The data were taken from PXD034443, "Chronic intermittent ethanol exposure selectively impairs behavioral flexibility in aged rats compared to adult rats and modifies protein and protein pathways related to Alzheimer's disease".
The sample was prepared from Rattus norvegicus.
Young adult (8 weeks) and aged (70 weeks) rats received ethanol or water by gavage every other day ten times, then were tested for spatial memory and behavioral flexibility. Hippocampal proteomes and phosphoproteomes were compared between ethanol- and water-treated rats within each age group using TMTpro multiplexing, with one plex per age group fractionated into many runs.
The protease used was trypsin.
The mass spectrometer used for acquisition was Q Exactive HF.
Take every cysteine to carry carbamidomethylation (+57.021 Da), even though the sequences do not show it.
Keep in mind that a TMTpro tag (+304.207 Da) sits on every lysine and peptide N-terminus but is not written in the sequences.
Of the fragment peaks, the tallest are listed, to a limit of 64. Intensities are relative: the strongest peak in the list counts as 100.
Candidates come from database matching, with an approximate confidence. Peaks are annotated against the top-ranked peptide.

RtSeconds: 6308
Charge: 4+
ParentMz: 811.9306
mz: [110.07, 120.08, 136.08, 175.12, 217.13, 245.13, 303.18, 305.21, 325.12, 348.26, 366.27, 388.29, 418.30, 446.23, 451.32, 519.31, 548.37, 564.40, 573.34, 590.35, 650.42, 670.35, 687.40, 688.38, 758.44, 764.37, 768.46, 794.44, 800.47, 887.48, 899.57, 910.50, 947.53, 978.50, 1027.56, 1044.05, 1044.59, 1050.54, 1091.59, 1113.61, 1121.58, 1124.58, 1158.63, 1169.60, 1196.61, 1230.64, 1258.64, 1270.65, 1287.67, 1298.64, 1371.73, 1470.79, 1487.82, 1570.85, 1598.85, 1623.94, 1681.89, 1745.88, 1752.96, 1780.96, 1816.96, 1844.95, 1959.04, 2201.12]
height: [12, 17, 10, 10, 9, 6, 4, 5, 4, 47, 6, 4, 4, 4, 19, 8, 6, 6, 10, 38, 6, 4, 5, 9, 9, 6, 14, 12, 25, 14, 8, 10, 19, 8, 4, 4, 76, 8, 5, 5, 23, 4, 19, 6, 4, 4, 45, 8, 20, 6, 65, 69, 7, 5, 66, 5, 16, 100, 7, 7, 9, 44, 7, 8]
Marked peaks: 110.07 imm. H; 120.08 imm. F; 136.08 imm. Y; 175.12 y1; 217.13 int PF-CO; 245.13 int PF; 305.21 cleaved tag; 418.30 b1; 573.34 y5; 590.35 b3; 670.35 y6-NH3; 687.40 b4; 758.44 b5; 800.47 y7; 887.48 b6; 947.53 y8; 1027.56 y9-NH3; 1044.05 b16 2+; 1044.59 y9; 1050.54 b7; 1121.58 b8; 1158.63 y10; 1230.64 a9; 1258.64 b9; 1270.65 y11-NH3; 1287.67 y11; 1371.73 b10; 1470.79 b11; 1570.85 a12; 1598.85 b12; 1681.89 b13-CH4SO; 1745.88 b13; 1780.96 b14-CH4SO; 1816.96 a14; 1844.95 b14; 2201.12 b17
Top candidate: LGDPAEYAHLVQM[+15.9949]VIENPFLNGEVIR [confident]
PTMs: oxidation on M13; Chemical formula: C140[13C]7H231N35[15N]2O43S; Calculated monoisotopic mass: 3243.6923 Da; Mass error: +0.3 ppm; Intensity explained: 77%; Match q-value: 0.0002; From protein: 3-hydroxyacyl-CoA dehydrogenase type-2 (Hsd17b10, O70351); Residues: 227-252; Protein's organism: Rattus norvegicus; Measured neutral mass: 3243.693 Da